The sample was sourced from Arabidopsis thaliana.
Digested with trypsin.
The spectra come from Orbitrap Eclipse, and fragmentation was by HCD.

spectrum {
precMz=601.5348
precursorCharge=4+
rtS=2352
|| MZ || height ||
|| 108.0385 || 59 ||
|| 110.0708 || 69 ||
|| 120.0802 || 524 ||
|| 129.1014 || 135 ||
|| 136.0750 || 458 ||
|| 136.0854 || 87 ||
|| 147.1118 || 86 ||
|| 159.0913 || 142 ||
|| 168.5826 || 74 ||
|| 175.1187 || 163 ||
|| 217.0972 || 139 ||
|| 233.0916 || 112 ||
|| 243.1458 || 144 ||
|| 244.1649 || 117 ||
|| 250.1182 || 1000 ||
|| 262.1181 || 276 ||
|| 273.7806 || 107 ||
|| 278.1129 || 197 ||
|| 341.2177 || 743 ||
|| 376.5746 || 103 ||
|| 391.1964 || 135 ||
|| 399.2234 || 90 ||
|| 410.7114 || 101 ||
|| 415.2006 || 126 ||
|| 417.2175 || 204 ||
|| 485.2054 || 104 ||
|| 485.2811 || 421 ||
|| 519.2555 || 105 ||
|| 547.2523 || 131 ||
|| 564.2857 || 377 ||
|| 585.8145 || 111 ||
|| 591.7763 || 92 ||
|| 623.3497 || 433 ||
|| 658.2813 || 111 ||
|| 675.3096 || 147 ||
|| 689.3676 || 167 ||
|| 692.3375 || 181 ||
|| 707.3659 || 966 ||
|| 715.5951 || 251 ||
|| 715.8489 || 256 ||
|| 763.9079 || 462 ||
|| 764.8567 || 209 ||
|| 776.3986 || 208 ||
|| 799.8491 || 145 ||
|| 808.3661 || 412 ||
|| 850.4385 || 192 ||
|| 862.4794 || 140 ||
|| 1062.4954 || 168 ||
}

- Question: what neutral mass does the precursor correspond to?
  Neutral mass: 2402.110 Da; formula: (m/z − 1.00728) × 4.

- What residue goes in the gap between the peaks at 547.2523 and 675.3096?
  The peaks are 128.0573 apart, matching glutamine (Q) with residue mass 128.0586.

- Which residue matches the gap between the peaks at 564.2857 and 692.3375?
  The gap amounts to 128.0518; the matching residue is glutamine (Q) at residue mass 128.0586.

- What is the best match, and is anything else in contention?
  FNLGDQLSSNQHNQQQFQNR - 99%

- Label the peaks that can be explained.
  175.1187 y1; 417.2175 y3; 564.2857 y4; 692.3375 y5; 410.7114 y6^2; 1062.4954 y8; 764.8567 y12^2; 808.3661 y13^2; 262.1181 b2; 547.2523 b5; 675.3096 b6; 591.7763 y9-17^2; 799.8491 y13-17^2; 415.2006 b4-17; 658.2813 b6-17; 519.2555 a5; 110.0708 immonium H; 120.0802 immonium F